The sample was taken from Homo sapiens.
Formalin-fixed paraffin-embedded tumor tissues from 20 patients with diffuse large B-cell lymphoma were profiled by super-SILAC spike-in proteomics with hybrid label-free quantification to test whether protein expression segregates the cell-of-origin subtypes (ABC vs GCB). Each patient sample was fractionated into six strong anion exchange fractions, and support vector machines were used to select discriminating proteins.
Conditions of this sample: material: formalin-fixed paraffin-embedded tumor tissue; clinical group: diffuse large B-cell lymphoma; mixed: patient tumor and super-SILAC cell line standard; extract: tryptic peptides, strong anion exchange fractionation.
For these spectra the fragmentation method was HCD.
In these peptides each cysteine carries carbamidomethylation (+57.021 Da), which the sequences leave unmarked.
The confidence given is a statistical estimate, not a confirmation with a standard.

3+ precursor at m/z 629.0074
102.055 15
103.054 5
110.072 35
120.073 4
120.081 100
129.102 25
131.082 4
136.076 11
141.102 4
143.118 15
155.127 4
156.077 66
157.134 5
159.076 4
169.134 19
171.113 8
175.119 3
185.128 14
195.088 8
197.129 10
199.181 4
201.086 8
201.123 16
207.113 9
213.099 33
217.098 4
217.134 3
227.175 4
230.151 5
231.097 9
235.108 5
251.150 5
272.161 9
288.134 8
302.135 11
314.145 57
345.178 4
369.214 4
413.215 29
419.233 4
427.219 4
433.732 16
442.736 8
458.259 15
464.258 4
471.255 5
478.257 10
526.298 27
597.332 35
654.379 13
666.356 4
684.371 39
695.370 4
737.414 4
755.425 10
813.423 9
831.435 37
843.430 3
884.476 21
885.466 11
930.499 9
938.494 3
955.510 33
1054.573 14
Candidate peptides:
* TKDLPVTEAVFSALVTGH | 99%
Error: +0.6 ppm; Explained intensity: 88%; Cleavages seen: 15 of 17; Protein: Leucine-rich PPR motif-containing protein, mitochondrial (LRPPRC, P42704); Organism: Homo sapiens; Precursor neutral mass: 1884.000 Da; Residues the ladder does not order: T1-K2, P5-V6
Marked peaks: 120.081 immonium F; 156.077 y1; 314.145 y3; 684.371 y7; 831.435 y8; 110.072 immonium H; 597.332 y6; 213.099 y2; 955.510 b9; 413.215 y4; 526.298 y5; 884.476 b8; 169.134 int PV-CO; 433.732 b8-H2O 2+; 201.123 int VT; 458.259 b4; 143.118 int AV-CO; 102.055 immonium E; 185.128 int AL; 1054.573 b10; 654.379 b6; 302.135 int TEA; 197.129 int PV; 478.257 b9 2+; 755.425 b7; 231.097 int TE; 930.499 y9; 813.423 y8-H2O; 207.113 y4 2+; 272.161 int SAL; 442.736 b8 2+; 171.113 int AV; 201.086 int EA; 195.088 y2-H2O; 157.134 int AL-CO; 235.108 int FS; 230.151 b2; 345.178 b3; 666.356 y7-H2O; 737.414 b7-H2O; 217.098 int FS-H2O; 131.082 int SA-CO; 369.214 b7-H2O 2+; 159.076 int SA; 427.219 int PVTE; 938.494 b9-NH3